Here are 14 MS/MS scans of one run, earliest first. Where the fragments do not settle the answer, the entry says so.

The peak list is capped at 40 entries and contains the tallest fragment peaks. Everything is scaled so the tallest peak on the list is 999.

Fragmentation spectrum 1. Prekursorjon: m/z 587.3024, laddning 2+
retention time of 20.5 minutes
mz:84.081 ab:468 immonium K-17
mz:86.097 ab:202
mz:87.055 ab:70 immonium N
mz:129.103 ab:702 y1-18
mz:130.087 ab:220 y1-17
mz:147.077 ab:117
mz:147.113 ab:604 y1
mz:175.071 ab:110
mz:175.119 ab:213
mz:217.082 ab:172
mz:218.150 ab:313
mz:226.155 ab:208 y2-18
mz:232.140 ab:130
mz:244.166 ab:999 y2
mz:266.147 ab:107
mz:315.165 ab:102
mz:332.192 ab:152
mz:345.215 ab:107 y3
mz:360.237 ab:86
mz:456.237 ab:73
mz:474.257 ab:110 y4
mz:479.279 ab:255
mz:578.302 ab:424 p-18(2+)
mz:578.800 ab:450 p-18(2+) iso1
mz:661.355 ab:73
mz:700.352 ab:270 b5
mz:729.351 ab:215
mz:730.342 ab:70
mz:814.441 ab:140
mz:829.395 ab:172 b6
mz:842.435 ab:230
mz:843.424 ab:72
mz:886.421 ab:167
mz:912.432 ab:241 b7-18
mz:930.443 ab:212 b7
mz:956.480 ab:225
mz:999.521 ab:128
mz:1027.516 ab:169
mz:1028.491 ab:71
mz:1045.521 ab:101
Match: KNRWDETPK 0.99
Error: -3.0 ppm; Source protein: Splicing factor 3B subunit 1 (Sf3b1, Q99NB9)

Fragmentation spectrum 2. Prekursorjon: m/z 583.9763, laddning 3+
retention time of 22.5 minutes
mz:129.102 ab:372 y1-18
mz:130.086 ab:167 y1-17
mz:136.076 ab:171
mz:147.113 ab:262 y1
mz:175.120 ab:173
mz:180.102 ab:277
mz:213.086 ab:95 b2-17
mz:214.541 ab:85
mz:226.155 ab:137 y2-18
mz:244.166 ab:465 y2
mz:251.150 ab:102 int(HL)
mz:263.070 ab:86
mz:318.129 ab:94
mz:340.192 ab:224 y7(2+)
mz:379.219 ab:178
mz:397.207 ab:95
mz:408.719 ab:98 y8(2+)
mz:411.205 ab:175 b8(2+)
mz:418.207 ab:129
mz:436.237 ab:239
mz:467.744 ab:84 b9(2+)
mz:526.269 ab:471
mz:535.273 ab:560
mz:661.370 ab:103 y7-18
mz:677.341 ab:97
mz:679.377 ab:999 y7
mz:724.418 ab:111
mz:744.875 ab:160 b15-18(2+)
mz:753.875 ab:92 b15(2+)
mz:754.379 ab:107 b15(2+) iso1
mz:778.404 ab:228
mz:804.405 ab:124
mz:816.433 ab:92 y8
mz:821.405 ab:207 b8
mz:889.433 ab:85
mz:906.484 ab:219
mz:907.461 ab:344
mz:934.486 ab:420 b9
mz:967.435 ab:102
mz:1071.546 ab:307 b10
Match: TQSRPGGHLHPPGPSPK 0.90
Error: +0.0 ppm; Source protein: Protein Wiz (Wiz, O88286)

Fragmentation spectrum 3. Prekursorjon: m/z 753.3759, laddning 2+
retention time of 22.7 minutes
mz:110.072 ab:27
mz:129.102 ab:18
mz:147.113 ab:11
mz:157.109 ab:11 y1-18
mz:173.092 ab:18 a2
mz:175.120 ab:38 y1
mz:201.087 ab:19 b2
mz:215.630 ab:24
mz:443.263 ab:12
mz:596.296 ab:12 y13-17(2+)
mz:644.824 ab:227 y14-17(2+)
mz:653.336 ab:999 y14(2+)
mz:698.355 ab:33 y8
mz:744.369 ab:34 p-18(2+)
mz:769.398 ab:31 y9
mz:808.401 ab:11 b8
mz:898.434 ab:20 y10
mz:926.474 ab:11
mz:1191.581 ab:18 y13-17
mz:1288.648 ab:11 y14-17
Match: AEPPGREAPGPAGSGR 0.90
Error: -0.7 ppm; Source protein: Telomerase RNA component interacting RNase (Trir, Q9D735)

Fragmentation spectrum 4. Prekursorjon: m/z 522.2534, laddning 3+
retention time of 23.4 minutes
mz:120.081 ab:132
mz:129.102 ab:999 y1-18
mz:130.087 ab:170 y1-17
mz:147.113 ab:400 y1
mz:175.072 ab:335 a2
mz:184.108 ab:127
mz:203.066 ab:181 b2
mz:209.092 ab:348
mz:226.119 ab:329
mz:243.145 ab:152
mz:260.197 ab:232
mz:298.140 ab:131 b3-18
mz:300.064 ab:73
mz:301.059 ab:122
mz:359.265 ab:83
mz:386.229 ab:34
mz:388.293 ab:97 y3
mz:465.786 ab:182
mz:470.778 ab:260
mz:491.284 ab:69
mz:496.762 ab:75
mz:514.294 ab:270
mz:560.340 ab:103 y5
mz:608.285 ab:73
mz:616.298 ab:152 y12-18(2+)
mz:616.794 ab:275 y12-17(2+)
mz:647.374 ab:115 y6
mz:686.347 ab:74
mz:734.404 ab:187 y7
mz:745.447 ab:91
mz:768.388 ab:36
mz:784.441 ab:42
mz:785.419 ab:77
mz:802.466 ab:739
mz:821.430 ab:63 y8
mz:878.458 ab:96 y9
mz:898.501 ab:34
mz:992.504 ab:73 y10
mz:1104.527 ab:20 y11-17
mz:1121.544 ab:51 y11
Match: DSLQENGSSSGDLKK 0.99
Error: +0.5 ppm; Source protein: Sal-like protein 4 (Sall4, Q8BX22)

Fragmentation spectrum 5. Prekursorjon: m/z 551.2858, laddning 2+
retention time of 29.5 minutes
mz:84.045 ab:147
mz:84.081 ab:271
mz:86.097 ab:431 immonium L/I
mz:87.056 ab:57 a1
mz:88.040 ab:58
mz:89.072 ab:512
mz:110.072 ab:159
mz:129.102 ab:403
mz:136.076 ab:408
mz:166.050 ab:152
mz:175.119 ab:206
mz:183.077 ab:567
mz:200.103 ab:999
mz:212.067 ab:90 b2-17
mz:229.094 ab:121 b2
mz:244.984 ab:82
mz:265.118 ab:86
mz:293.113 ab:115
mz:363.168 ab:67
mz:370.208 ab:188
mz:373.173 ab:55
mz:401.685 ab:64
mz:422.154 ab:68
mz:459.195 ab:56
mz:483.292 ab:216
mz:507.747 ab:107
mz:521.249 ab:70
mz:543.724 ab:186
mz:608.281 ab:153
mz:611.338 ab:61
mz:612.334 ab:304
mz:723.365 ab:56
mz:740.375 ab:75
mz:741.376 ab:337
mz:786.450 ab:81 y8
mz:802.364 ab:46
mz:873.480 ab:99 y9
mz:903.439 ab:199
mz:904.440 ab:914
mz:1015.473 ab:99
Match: NNSSGRAPSVI 0.60

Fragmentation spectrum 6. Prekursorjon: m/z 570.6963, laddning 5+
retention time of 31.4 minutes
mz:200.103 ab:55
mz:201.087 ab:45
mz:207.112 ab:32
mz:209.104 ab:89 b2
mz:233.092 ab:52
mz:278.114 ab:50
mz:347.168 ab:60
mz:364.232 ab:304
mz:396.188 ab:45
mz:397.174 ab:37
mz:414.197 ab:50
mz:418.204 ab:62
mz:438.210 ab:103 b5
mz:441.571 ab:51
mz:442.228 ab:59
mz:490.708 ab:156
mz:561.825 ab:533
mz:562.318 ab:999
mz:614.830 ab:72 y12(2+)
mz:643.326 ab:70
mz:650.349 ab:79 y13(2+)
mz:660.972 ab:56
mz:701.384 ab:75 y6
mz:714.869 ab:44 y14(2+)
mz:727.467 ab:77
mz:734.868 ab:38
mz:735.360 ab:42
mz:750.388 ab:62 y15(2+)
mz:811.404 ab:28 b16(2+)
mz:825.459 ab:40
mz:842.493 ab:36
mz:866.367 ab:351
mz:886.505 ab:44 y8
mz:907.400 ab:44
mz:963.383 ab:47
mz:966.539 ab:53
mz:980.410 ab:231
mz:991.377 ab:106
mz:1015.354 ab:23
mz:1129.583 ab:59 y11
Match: HAASAPPHNKEPLAEAVGGEGKLPSQEK 0.90
Error: -0.6 ppm; Source protein: PHD finger protein 3 (Phf3, B2RQG2)

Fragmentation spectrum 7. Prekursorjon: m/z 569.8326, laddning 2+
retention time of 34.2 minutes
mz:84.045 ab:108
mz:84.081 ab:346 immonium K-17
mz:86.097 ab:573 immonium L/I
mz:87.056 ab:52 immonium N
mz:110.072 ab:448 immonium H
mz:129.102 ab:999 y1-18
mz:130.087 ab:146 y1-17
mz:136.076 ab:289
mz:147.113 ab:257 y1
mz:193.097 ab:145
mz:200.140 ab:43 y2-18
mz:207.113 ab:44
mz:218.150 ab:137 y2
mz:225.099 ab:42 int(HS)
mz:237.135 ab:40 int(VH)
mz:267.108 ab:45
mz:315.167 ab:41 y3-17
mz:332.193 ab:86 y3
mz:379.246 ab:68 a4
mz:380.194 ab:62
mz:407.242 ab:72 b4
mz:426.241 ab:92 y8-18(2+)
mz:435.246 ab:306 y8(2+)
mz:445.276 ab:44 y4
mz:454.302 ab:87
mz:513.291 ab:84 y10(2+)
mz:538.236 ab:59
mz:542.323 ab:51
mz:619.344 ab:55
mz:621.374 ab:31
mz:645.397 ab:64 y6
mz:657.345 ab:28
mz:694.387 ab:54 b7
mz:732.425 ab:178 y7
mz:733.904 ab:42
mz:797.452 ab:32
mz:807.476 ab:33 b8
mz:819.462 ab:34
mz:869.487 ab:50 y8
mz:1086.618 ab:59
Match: LGVHSSILNAK 0.99
Error: +0.0 ppm; Source protein: MORC family CW-type zinc finger protein 3 (Morc3, F7BJB9)
Likely co-fragmented peptide: IKIEHPGLSIGDTAKK/3 at m/z 569.67, with y6 619.344; b5 621.374; y8 819.462; y11 1086.618

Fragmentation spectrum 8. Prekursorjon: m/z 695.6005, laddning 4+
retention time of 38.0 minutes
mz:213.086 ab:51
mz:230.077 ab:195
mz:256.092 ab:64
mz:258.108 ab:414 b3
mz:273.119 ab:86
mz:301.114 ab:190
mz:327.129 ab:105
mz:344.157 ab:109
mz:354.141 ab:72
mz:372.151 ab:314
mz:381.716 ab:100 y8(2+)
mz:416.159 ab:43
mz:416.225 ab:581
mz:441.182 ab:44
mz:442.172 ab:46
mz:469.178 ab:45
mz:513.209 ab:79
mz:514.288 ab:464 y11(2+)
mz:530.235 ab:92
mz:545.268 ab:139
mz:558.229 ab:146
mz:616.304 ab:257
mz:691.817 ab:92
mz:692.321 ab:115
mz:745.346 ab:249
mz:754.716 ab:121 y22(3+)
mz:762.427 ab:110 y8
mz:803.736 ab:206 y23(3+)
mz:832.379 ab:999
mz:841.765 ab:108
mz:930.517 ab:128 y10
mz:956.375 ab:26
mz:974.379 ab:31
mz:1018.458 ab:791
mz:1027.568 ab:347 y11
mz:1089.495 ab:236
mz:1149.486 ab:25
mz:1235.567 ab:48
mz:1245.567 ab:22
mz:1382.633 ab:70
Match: DAALFSGDDLKHAHHHPPAPPPAAGPR 0.60
Likely co-fragmented peptide: GGDAAWSEAEPGSR/2 at m/z 695.31, with b3 230.077; b4 301.114; b5 372.151; y4 416.225; y5 545.268; b6 558.229; y6 616.304; y7 745.346; y8 832.379; b10 974.379; y9 1018.458; y10 1089.495

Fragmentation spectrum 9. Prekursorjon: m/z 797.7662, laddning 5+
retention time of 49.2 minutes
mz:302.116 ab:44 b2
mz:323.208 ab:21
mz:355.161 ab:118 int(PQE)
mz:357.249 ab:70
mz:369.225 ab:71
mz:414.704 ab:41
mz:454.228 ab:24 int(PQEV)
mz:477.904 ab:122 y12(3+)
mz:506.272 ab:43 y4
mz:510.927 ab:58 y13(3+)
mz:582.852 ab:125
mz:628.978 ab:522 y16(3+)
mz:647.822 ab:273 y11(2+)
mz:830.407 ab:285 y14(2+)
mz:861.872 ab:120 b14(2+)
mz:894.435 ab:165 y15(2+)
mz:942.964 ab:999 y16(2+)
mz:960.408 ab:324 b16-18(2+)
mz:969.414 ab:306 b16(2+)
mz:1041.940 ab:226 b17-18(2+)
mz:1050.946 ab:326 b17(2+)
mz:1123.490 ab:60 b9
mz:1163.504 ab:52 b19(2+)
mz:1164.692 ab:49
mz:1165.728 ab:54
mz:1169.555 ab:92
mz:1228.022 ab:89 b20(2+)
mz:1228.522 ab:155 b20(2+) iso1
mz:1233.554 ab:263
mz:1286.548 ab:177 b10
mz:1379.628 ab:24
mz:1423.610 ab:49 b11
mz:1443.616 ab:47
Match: (ac)-MQSFREQSSYHGNQQSYPQEVHSSSRIEEFSPR 0.90
Error: +1.6 ppm; Source protein: Transcription factor 20 (Tcf20, Q9EPQ8)

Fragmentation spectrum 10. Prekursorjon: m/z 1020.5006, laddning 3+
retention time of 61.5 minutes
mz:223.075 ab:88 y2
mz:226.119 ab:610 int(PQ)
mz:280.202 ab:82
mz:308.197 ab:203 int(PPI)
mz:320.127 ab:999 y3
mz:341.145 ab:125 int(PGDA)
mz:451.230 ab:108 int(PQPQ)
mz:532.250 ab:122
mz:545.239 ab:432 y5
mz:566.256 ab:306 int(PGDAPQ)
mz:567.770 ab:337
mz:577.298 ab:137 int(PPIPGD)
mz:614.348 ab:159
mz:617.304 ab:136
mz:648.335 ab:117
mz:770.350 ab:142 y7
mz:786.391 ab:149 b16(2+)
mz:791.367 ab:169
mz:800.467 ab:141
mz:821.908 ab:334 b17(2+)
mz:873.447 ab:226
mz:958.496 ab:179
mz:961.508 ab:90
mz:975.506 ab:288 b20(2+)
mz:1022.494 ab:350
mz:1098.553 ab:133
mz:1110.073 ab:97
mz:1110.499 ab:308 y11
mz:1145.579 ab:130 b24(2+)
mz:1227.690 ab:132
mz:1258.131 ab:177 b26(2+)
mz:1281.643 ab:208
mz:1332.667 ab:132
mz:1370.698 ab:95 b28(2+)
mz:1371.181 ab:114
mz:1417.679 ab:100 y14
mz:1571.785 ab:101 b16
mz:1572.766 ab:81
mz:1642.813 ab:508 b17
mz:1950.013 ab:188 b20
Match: TPAQLAGHMQTHLGGAAPPIPGDAPQPQPTC 0.90
Error: +1.5 ppm; Source protein: Myc-associated zinc finger protein (Maz, A0A0U1RNL9)

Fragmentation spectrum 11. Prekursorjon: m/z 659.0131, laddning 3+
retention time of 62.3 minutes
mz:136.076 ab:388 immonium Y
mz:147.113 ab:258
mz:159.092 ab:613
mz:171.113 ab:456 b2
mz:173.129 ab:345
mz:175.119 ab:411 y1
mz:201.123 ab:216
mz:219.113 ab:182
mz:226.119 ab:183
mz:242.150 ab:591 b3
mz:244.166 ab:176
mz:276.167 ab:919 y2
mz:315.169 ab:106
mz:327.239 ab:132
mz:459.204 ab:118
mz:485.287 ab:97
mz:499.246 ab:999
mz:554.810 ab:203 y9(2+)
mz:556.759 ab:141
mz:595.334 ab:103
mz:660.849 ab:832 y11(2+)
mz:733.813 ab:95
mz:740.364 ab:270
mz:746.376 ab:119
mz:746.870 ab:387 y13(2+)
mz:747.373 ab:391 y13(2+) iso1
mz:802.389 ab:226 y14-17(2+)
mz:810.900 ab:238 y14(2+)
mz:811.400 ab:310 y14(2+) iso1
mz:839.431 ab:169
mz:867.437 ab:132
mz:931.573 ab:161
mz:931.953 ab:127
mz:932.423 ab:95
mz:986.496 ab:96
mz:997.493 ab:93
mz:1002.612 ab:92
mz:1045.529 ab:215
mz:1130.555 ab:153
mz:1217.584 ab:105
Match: LGALQGDPDALTLYRDTR 0.90
Error: +0.2 ppm; Source protein: Vacuolar protein sorting-associated protein 18 homolog (Vps18, Q8R307)
Likely co-fragmented peptide: STGSFVGELMYK/2 at m/z 659.82, with y1 147.113; y6 740.364; y7 839.431; y8 986.496; y10 1130.555

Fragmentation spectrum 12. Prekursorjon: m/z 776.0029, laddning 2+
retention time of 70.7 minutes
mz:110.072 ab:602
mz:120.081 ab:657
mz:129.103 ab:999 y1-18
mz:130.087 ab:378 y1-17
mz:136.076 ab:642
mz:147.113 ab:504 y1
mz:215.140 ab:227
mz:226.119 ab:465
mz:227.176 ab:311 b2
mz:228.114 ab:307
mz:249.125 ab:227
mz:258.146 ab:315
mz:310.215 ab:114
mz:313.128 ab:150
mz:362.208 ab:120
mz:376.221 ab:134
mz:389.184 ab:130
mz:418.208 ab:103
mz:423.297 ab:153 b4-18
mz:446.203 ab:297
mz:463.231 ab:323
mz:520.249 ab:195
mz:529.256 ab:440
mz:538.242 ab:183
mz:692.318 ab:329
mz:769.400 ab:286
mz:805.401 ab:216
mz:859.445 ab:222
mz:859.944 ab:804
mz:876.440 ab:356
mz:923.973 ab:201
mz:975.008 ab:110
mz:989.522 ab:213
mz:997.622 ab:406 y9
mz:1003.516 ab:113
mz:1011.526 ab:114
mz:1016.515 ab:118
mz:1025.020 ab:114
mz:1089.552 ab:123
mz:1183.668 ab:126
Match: LLLTLPLLRQTAAK 0.60
Likely co-fragmented peptide: SFQEALAIYPPCGR/2 at m/z 776.39, with y5 529.256; y6 692.318; y7 805.401; y8 876.440; y9 989.522

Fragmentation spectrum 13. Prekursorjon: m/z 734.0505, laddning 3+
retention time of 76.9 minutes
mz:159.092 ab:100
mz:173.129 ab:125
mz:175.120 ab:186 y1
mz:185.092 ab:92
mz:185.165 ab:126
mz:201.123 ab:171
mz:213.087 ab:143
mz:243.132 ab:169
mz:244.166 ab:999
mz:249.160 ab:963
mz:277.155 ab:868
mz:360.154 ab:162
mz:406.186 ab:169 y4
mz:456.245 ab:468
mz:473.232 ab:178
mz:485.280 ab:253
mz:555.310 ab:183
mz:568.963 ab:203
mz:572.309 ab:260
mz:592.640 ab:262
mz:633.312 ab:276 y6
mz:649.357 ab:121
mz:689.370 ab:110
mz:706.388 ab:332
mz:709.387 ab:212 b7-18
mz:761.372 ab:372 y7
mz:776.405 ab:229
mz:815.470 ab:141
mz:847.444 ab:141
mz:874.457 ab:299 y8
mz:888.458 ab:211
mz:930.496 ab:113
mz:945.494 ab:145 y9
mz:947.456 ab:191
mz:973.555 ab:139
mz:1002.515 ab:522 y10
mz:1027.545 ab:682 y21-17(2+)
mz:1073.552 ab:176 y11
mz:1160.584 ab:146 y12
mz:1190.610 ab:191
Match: ESKTPAILEASAGAIQNLCAGR 0.90
Error: -1.0 ppm

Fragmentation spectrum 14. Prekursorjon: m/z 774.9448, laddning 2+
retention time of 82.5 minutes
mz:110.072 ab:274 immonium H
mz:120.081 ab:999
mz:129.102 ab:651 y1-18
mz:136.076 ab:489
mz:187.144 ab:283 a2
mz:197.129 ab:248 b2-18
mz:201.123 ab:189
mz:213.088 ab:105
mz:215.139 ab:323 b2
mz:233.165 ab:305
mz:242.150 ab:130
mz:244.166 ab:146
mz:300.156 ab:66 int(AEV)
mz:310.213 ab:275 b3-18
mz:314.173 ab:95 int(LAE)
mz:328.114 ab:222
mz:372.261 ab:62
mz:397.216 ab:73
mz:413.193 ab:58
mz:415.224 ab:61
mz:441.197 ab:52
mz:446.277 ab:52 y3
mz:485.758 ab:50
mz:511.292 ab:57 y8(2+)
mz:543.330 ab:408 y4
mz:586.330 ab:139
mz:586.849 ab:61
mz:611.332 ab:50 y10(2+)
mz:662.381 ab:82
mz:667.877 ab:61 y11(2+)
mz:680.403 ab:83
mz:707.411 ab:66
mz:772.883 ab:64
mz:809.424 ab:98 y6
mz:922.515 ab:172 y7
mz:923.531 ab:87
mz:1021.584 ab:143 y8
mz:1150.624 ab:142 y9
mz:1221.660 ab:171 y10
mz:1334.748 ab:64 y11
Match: LTLAEVLEHPWIK 0.99
Error: +2.5 ppm; Source protein: Aurora kinase A (Aurka, P97477)

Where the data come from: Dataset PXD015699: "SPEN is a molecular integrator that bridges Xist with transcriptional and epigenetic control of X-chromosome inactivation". Species sampled: Mus musculus. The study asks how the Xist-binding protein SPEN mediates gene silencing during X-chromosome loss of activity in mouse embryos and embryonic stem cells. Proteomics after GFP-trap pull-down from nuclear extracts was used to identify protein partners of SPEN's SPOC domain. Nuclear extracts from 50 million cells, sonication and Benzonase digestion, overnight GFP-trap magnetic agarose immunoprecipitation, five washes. Experimental condition: material: nuclear extract; extract: GFP-trap immunoprecipitate. Proteins were proteolysed with trypsin. Acquired on Q Exactive HF-X with HCD.